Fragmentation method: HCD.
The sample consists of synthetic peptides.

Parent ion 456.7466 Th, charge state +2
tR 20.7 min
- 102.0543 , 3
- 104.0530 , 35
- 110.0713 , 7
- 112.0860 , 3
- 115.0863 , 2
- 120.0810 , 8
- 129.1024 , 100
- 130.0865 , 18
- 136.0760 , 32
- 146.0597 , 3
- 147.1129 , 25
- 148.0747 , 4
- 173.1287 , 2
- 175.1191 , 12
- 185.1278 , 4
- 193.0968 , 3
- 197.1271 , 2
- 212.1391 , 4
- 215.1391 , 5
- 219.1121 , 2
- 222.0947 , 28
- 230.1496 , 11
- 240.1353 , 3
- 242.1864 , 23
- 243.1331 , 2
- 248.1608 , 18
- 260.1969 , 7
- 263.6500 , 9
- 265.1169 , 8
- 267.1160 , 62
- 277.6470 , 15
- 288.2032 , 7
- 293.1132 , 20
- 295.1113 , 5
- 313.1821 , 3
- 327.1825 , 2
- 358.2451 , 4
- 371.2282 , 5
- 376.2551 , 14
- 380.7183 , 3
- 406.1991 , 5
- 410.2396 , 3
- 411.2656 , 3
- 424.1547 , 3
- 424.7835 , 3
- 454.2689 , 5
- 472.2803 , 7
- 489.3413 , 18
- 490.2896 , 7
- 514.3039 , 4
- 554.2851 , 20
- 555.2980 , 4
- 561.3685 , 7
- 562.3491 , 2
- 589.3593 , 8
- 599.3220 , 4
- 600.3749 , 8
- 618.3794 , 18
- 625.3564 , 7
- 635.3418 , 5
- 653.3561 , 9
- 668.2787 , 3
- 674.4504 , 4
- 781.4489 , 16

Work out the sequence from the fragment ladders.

With a charge of 2+, the precursor at m/z 456.7466 amounts to 911.479 Da as a neutral molecule.

Start at 19.018 (water plus a proton) and follow the y series from the C-terminus:
y1 147.1129: +128.0951 = K
y2 248.1608: +101.0479 = T
y3 376.2551: +128.0943 = K
y4 489.3413: +113.0862 = L/I
y5 618.3794: +129.0381 = E
y6 781.4489: +163.0695 = Y
Gap between the last y ion and the whole peptide (MH+): 131.04 = M

The b series is read from the N-terminus and starts from a proton (1.007):
b2 295.1113: +294.1040 = a gap (could be F + M(+15.99), or M + Y, in either order)
b3 424.1547: +129.0434 = E

We match the spectrum to MYELKTK, calculated mass 911.479 Da. The mass differences alone cannot distinguish L from I.

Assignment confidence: high
Peak identities: immonium E at 102.0543 | immonium M at 104.0530 | y1-H2O at 129.1024 | y1-NH3 at 130.0865 | immonium Y at 136.0760 | y1 at 147.1129 | int EL-CO at 215.1391 | y2-H2O at 230.1496 | int LK at 242.1864 | int EL at 243.1331 | y2 at 248.1608 | int YE-CO at 265.1169 | a2 at 267.1160 | int YE at 293.1132 | b2 at 295.1113 | y3-H2O at 358.2451 | int ELK at 371.2282 | y3 at 376.2551 | int YEL at 406.1991 | b3 at 424.1547 | int ELKT at 472.2803 | y4 at 489.3413 | y5-H2O at 600.3749 | y5 at 618.3794 | y6 at 781.4489